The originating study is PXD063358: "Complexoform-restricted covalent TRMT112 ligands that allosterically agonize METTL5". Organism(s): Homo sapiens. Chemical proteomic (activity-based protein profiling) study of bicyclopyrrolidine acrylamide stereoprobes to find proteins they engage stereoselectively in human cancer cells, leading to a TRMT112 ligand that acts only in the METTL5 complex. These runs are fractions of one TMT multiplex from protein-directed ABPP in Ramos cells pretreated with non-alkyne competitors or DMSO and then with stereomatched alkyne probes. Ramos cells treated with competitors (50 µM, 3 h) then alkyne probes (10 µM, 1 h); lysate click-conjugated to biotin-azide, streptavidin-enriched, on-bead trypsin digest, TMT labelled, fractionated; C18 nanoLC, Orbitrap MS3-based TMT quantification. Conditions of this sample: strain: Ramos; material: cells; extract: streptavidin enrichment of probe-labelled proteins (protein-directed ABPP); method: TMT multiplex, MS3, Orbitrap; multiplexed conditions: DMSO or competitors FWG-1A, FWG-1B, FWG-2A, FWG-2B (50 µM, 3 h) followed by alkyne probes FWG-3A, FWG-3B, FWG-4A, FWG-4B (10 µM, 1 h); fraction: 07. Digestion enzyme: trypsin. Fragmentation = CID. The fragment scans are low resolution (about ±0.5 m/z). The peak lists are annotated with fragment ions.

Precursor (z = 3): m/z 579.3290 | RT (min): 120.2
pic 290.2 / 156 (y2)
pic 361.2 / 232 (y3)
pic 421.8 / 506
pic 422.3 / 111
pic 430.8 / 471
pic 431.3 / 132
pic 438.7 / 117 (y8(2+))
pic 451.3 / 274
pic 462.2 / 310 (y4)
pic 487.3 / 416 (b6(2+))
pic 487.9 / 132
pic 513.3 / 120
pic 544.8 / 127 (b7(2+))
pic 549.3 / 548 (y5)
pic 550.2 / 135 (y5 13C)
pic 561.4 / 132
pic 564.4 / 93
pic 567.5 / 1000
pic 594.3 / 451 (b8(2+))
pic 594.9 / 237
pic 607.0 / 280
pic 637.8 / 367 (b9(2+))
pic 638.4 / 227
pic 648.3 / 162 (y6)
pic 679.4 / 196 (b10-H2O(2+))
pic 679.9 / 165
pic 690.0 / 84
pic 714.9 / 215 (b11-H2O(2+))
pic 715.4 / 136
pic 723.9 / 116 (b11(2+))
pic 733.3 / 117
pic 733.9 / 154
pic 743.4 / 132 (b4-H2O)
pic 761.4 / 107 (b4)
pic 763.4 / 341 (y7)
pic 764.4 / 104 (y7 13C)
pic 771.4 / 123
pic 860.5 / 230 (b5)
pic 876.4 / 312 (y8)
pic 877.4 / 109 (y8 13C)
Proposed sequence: [+304.2071]-LLETVIDVSTADR, probability 0.99
Chemical formula: C69[13C]7H131N17[15N]2O26
Cleavages seen: 8 of 12
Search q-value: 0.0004
Protein match: Gem-associated protein 4 (GEMIN4, P57678)
Taxon: Homo sapiens
Precursor neutral mass: 1734.965 Da
Stretches of unproven order: L1-T4, D12-R13